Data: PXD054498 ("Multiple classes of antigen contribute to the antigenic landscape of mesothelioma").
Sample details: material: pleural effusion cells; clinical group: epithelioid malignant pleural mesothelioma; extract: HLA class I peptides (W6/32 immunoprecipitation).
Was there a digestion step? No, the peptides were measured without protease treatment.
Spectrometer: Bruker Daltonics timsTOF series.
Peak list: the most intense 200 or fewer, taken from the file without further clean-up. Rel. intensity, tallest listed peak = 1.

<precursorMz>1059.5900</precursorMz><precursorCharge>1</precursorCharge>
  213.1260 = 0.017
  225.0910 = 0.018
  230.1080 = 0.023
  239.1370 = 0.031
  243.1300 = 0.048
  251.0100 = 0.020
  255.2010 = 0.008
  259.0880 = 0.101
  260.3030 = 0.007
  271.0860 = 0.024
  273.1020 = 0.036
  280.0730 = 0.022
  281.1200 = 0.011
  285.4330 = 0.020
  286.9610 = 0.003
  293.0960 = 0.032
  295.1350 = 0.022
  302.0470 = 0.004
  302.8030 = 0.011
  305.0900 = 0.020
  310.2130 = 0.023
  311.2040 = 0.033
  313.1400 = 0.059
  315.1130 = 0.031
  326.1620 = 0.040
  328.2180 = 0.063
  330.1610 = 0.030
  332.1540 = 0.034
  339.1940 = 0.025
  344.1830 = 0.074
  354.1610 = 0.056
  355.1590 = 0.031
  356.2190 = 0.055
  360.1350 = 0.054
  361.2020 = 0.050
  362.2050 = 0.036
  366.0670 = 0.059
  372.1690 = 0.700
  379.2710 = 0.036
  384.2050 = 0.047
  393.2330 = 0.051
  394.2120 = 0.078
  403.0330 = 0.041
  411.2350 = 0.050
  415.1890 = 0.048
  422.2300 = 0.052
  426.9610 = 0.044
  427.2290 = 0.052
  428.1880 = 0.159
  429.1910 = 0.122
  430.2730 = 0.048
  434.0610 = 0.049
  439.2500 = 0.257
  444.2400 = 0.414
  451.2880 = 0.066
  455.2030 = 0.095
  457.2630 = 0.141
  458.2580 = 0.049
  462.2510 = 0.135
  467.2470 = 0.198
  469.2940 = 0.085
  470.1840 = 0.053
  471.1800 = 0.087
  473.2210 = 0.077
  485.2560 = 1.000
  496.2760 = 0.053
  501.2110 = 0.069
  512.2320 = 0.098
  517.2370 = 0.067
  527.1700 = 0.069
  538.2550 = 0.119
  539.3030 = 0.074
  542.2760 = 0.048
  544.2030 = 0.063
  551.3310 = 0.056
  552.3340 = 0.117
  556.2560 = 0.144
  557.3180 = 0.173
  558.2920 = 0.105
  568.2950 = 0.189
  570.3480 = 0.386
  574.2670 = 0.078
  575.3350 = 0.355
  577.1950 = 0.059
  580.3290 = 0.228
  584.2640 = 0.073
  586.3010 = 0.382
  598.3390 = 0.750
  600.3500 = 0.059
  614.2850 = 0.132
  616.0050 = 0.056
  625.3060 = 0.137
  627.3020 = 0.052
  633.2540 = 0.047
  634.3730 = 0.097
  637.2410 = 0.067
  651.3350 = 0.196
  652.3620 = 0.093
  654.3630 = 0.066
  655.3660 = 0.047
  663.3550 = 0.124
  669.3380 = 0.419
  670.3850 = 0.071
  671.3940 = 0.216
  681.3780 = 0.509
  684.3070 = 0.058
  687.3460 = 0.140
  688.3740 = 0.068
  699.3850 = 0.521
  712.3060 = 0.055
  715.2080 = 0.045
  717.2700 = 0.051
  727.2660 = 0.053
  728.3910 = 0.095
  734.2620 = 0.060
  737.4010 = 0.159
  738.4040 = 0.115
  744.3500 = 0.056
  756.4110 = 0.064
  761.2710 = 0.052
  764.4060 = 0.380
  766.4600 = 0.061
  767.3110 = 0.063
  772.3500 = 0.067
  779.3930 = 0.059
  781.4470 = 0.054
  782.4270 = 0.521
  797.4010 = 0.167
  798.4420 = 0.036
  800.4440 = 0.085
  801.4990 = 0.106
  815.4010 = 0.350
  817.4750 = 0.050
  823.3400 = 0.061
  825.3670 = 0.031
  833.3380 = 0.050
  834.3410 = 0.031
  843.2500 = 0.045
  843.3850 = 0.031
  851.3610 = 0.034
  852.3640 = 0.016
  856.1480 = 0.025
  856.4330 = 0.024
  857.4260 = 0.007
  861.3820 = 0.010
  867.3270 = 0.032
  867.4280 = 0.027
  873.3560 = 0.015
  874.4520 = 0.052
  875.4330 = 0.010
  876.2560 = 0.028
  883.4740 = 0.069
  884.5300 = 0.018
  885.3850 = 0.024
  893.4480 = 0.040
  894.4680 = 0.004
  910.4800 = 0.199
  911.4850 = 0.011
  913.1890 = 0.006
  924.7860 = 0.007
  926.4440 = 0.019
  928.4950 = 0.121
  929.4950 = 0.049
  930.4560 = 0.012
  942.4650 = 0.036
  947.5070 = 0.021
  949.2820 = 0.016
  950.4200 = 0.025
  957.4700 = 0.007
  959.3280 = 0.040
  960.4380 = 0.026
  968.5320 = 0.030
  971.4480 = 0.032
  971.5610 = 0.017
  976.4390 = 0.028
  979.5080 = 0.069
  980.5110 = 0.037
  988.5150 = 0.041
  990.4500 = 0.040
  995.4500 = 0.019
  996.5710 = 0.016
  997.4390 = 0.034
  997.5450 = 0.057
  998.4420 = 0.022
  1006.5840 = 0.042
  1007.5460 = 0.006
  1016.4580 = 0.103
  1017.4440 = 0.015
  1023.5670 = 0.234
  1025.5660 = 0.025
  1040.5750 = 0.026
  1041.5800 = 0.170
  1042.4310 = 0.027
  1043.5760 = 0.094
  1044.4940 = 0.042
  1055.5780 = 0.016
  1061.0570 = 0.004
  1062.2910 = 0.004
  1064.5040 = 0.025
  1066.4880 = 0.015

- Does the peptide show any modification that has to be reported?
  None.

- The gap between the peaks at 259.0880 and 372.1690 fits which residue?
  The observed gap, 113.0810, agrees with the residue mass of leucine or isoleucine (L/I), 113.0841.

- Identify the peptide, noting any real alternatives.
  EEILLTTQL
Conf.: secure, 99%

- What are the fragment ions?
  230.11 → internal-TQ
243.13 → internal-EI
259.09 → b2
310.21 → internal-LLT-H2O
328.22 → internal-LLT
356.22 → internal-EIL
361.20 → y3
372.17 → b3
444.24 → y4-H2O
457.26 → a4
462.25 → y4
467.25 → b4-H2O
469.29 → internal-EILL
485.26 → b4
557.32 → y5-H2O
570.35 → a5
575.34 → y5
580.33 → b5-H2O
598.34 → b5
671.39 → y6-NH3
681.38 → b6-H2O
699.39 → b6
782.43 → b7-H2O
801.50 → y7
910.48 → b8-H2O
911.49 → b8-H2O M+1
928.50 → b8
929.50 → b8 M+1
1041.58 → p-H2O

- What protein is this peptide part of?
  WASP homolog-associated protein with actin, membranes and microtubules (WHAMM, Q8TF30), residues 407 to 415.